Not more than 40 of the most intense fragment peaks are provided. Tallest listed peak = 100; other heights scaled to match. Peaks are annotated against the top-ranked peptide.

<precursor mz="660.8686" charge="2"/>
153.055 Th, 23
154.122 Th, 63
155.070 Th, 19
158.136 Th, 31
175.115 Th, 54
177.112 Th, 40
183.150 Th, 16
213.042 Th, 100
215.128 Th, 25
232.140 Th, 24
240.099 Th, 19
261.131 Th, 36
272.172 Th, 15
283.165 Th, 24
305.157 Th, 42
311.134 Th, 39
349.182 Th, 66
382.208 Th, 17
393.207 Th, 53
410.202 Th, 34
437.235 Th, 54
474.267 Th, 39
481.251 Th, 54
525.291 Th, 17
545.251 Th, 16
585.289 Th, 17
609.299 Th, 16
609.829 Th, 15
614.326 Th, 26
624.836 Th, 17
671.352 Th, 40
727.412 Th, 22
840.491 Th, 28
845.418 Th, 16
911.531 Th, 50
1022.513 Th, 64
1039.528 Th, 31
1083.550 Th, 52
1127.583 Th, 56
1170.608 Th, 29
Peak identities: [(272.172, "y2"), (614.326, "y6"), (727.412, "y7"), (840.491, "y8"), (911.531, "y9"), (240.099, "b2"), (311.134, "b3"), (410.202, "b4"), (382.208, "a4")]
Peptide call: (-17.03)-QQAVALLAEAAPR, secure, 99%
Mods: cyclisation to pyroglutamate on the N-terminus
Formula: C58H97N17O18
Monoisotopic mass: 1319.7197 Da
Error: +2.2 ppm
Explained intensity: 18%
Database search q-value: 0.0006
Source protein: Nucleolar pre-ribosomal-associated protein 1 N-terminal domain-containing protein (CHLRE_02g074300v5, A0A2K3E009)
Position in protein: 1580-1592
Taxon: Chlamydomonas reinhardtii
Precursor neutral mass: 1319.723 Da
Residues whose order the peaks leave open: Q1-Q2, A8-A11, P12-R13

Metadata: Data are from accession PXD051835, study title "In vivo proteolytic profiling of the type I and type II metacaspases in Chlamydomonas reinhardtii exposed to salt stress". Sample source (organism): Chlamydomonas reinhardtii. Cell lysis, protein N-termini and lysines butyrylated with light (wild type) or heavy 13C4 (mutant) NHS-butyrate, 1:1 mixing, ArgC-like trypsin digestion, SCX N-terminal peptide enrichment, methionine oxidation; nanoLC C18, Q Exactive HF DDA top-8. Enzyme used for proteolysis: trypsin. Instrument: Q Exactive HF.